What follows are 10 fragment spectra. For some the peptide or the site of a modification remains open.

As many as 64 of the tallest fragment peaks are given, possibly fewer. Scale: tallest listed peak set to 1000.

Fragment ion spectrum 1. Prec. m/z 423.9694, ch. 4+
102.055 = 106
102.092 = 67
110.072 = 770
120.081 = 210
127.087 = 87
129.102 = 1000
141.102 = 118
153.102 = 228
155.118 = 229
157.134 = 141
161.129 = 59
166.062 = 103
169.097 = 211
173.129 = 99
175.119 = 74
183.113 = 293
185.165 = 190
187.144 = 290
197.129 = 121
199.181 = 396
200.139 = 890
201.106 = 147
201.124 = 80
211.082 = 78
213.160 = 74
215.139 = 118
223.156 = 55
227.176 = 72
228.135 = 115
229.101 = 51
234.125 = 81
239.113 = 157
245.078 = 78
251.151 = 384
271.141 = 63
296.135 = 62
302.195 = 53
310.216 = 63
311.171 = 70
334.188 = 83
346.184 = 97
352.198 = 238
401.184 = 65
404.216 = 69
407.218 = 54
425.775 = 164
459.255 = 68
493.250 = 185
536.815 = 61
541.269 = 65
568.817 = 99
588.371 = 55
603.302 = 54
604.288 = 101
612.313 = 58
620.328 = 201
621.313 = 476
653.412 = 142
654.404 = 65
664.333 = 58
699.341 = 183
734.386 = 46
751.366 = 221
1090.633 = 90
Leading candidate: LHTVSDEVLSAHE[Methyl]GGK (0.35)
Peak labels:
- 102.055: Imm-E
- 110.072: Imm-H
- 129.102: y1-H2O
- 223.156: a2
- 251.151: b2
- 271.141: y5^2
- 334.188: b3-H2O
- 352.198: b3
- 404.216: y4
- 541.269: y5
- 612.313: y6
- 699.341: y7

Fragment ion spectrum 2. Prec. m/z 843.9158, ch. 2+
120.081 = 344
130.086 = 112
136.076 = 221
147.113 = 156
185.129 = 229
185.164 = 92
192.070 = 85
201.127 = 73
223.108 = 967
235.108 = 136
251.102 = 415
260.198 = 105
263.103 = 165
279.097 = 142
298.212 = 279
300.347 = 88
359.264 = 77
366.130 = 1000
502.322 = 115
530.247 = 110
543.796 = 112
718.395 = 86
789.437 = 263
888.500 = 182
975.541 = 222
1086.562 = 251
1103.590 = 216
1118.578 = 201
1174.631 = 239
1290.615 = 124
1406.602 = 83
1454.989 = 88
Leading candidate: SYDFAQSVATDE[Methyl]VLK (0.85)
Theoretical neutral mass: 1685.8148 Da
Intensity explained: 78%
Protein match: Uncharacterized protein YjlC (yjlC, O34633)
Protein positions: 52-66
Peak labels:
- 120.081: Imm-F
- 130.086: y1-NH3
- 136.076: Imm-Y
- 147.113: y1
- 223.108: a2
- 235.108: int(DF-CO)
- 251.102: b2
- 260.198: y2
- 263.103: int(DF)
- 279.097: int(YD)
- 359.264: y3
- 366.130: b3
- 502.322: y4
- 718.395: y6
- 789.437: y7
- 888.500: y8
- 975.541: y9
- 1086.562: y10-NH3
- 1103.590: y10
- 1174.631: y11

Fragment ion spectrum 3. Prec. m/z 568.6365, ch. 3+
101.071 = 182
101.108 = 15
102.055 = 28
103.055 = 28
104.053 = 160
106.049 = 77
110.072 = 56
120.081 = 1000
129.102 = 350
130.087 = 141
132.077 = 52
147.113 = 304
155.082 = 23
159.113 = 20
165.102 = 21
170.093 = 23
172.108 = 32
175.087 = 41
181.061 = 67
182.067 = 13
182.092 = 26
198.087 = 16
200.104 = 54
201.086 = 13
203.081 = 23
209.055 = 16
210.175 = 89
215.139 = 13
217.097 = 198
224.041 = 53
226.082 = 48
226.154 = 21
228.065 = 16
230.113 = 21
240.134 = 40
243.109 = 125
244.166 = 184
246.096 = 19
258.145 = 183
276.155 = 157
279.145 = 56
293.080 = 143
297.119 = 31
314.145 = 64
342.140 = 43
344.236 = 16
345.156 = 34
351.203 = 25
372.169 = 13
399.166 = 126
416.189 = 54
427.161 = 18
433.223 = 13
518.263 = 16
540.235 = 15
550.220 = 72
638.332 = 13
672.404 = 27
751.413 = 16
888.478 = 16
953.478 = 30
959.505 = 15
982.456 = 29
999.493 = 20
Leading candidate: KKETEQAHLC[+71.0371]LGFK at M+1 (0.80)
Peak labels:
- 101.071: Imm-Q
- 101.108: a1
- 102.055: Imm-E
- 110.072: Imm-H
- 120.081: Imm-F
- 129.102: b2^2
- 130.087: y1-NH3
- 147.113: y1
- 172.108: int(QA-CO)
- 200.104: int(QA)
- 240.134: int(KE-H2O)
- 258.145: int(KE)
- 345.156: int(C[+71.0371]LG)
- 351.203: y3
- 638.332: y5
- 751.413: y6
- 888.478: y7
- 959.505: y8

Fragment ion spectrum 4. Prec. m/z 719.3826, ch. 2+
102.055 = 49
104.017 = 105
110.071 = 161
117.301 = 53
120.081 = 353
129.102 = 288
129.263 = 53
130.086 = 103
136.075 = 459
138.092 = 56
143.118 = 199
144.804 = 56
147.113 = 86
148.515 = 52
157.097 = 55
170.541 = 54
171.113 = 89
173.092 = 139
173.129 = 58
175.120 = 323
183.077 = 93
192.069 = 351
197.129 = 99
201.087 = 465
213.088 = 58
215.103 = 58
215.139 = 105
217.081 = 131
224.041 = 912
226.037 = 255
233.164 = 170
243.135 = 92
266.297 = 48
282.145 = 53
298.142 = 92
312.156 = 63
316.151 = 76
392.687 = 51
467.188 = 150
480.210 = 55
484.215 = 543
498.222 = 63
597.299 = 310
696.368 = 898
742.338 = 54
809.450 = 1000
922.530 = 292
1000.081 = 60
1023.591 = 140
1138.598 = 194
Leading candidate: EAVDTLIVIPN[Ammonia-loss]DR (0.70)
Peak labels:
- 102.055: a1
- 143.118: int(AV-CO)
- 171.113: int(AV)
- 173.092: a2
- 175.120: y1
- 183.077: b2-H2O
- 197.129: int(TL-H2O)
- 201.087: b2
- 215.103: int(VD)
- 215.139: int(TL)
- 217.081: int(DT)
- 282.145: b3-H2O
- 298.142: int(VDT-H2O)
- 316.151: int(VDT)
- 467.188: y4-NH3
- 484.215: y4
- 498.222: b5-H2O
- 597.299: y5
- 696.368: y6
- 809.450: y7
- 922.530: y8
- 1023.591: y9
- 1138.598: y10

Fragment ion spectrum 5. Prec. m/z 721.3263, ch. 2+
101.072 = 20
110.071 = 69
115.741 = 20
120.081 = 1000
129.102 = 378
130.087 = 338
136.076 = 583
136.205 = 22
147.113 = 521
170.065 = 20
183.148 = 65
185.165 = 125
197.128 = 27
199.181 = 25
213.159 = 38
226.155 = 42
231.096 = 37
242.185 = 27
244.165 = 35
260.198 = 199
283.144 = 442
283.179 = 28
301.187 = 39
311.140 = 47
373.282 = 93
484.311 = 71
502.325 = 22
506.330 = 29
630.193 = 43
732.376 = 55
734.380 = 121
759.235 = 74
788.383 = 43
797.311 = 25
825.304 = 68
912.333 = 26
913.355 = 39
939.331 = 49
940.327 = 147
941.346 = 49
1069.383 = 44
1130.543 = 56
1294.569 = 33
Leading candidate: FYDDLFDELLK plus an aluminium ion in place of three protons (+23.958 Da), site not determined (0.90)
Protein match: Aryl-phospho-beta-D-glucosidase BglH (bglH, P40740)
Protein positions: 108-118
Peak labels:
- 120.081: Imm-F
- 129.102: y1-H2O
- 130.087: y1-NH3
- 136.076: Imm-Y
- 147.113: y1
- 242.185: y2-H2O
- 260.198: y2
- 283.144: a2
- 311.140: b2
- 373.282: y3
- 484.311: y4-H2O
- 502.325: y4
- 788.383: y6
- 912.333: a7
- 940.327: b7
- 1069.383: b8
- 1294.569: y10

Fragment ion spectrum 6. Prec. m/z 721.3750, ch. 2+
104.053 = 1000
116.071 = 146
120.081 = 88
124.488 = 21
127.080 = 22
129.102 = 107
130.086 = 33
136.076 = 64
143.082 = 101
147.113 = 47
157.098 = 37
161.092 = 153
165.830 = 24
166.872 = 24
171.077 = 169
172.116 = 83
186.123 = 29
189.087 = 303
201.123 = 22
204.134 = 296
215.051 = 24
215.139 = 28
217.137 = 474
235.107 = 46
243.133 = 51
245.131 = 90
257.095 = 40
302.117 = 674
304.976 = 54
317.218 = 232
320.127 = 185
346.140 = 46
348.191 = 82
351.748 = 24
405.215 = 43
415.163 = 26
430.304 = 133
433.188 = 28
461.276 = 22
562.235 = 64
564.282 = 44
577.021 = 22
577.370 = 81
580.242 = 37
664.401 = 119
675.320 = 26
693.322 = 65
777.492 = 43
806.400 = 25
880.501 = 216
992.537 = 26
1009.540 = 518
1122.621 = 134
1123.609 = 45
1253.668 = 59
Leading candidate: STMIECISFLLGK (0.90)
Protein match: Uncharacterized protein YydD (yydD, Q45598)
Protein positions: 48-60
Peak labels:
- 104.053: Imm-M
- 120.081: Imm-F
- 129.102: y1-H2O
- 130.086: y1-NH3
- 147.113: y1
- 161.092: a2
- 171.077: b2-H2O
- 186.123: y2-H2O
- 189.087: b2
- 201.123: int(IS)
- 204.134: y2
- 215.139: int(IE-CO)
- 217.137: int(MI-CO)
- 235.107: int(SF)
- 243.133: int(IE)
- 245.131: int(MI)
- 302.117: b3-H2O
- 317.218: y3
- 320.127: b3
- 346.140: int(IEC)
- 348.191: int(ISF)
- 430.304: y4
- 461.276: int(ISFL)
- 577.370: y5
- 664.401: y6
- 777.492: y7
- 880.501: y8
- 1009.540: y9
- 1122.621: y10
- 1253.668: y11

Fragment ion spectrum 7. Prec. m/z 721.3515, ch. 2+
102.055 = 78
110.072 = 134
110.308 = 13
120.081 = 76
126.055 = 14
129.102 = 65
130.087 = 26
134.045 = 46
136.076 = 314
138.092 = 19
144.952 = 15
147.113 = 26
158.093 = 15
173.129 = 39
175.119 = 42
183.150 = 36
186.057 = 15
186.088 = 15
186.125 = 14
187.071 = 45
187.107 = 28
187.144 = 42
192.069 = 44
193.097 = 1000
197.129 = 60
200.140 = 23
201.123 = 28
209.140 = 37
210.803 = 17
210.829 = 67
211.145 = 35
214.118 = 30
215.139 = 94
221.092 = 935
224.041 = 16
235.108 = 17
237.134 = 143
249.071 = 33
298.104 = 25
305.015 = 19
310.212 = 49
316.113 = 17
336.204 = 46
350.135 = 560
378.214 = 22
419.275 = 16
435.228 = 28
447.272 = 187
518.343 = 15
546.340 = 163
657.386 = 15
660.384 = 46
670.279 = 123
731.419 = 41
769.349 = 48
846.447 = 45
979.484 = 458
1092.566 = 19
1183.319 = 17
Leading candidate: GYEIPIVHVNADD (0.99)
Theoretical neutral mass: 1440.6885 Da
Intensity explained: 81%
Protein match: 2-oxoglutarate dehydrogenase E1 component (odhA, P23129)
Protein positions: 419-431
Specificity: one end was not made by the enzyme
Peak labels:
- 102.055: Imm-E
- 110.072: Imm-H
- 134.045: y1
- 136.076: Imm-Y
- 158.093: int(NA-CO)
- 183.150: int(IP-CO)
- 186.088: int(NA)
- 186.125: int(VN-CO)
- 187.071: int(AD)
- 193.097: a2
- 209.140: int(VH-CO)
- 211.145: int(IP)
- 214.118: int(VN)
- 221.092: b2
- 237.134: int(VH)
- 249.071: y2
- 310.212: int(PIV)
- 336.204: int(VHV)
- 350.135: b3
- 447.272: int(PIVH)
- 546.340: int(PIVHV)
- 660.384: int(PIVHVN)
- 670.279: y6
- 769.349: y7
- 979.484: y9
- 1092.566: y10

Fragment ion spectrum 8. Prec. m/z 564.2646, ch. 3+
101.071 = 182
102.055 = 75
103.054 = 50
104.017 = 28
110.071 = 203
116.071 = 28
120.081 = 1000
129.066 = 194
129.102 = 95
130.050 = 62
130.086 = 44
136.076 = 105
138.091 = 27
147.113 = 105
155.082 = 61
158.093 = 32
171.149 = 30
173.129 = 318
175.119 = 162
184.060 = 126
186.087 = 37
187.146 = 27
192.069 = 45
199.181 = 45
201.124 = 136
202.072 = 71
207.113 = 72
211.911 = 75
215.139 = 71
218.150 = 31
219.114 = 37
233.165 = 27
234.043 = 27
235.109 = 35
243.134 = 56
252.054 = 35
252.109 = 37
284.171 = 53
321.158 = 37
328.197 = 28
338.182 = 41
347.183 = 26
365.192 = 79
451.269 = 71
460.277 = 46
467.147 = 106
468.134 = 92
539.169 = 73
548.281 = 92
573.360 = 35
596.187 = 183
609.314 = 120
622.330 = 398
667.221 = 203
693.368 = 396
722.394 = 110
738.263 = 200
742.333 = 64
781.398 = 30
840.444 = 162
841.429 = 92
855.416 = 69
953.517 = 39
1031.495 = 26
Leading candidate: GAAGGEEAALFAGNLYR with an aluminium ion in place of three protons (+23.958 Da) (unlocalised) (0.90)
Protein match: Peptide chain release factor 1 (prfA, P45872)
Protein positions: 116-132
Peak labels:
- 101.071: a2
- 102.055: Imm-E
- 120.081: Imm-F
- 129.066: b2
- 136.076: Imm-Y
- 158.093: y1-NH3
- 175.119: y1
- 186.087: int(AGG)
- 219.114: int(FA)
- 321.158: y2-NH3
- 338.182: y2
- 347.183: y6^2
- 451.269: y3
- 467.147: b6
- 548.281: y4-NH3
- 596.187: b7
- 622.330: y5
- 667.221: b8
- 693.368: y6
- 738.263: b9
- 840.444: y7
- 953.517: y8

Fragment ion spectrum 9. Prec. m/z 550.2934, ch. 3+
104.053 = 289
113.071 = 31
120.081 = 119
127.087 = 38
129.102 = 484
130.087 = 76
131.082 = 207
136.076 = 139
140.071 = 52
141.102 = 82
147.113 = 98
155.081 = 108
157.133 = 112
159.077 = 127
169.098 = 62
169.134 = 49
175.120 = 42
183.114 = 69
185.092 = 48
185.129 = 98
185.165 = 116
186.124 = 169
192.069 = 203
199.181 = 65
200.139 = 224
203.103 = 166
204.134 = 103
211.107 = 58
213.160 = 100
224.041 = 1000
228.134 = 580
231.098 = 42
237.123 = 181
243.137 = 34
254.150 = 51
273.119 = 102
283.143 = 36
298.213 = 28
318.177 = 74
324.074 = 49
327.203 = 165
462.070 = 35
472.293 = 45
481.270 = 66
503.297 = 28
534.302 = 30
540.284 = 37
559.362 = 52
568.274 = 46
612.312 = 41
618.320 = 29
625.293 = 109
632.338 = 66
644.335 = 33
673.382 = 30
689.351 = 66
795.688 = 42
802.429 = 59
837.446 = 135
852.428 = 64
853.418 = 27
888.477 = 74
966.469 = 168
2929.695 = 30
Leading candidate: SANIALINYADGE[Methyl]KR (0.35)
Peak labels:
- 131.082: a2
- 136.076: Imm-Y
- 159.077: b2
- 175.120: y1
- 273.119: b3
- 503.297: y4
- 540.284: y9^2
- 618.320: y5
- 632.338: y11^2
- 689.351: y6
- 852.428: y7
- 966.469: y8

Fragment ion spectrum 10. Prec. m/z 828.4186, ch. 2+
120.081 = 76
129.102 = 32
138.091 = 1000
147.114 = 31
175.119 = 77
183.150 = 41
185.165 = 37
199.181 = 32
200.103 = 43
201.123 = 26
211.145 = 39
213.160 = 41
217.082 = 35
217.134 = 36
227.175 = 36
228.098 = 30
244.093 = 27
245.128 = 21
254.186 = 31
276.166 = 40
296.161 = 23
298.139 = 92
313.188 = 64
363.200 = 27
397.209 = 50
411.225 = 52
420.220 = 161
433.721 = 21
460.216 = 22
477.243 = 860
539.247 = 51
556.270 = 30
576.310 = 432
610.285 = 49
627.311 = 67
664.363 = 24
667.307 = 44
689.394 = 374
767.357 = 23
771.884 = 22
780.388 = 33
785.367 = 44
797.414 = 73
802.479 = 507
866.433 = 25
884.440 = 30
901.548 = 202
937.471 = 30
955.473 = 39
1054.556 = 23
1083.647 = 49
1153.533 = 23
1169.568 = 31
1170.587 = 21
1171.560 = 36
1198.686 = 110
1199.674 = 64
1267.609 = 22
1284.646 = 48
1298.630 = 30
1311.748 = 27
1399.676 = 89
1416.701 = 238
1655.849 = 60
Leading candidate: LPFEN[Deamidated]GYAVFAGLEK (0.50)
Peak labels:
- 120.081: Imm-F
- 129.102: y1-H2O
- 147.114: y1
- 183.150: a2
- 211.145: b2
- 664.363: y6
- 771.884: y14^2
- 1054.556: y10
- 1169.568: y11
- 1267.609: b12
- 1298.630: y12

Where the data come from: The material is from Bacillus subtilis subsp. subtilis str. 168. Protease: trypsin. The measurements were made on Q Exactive.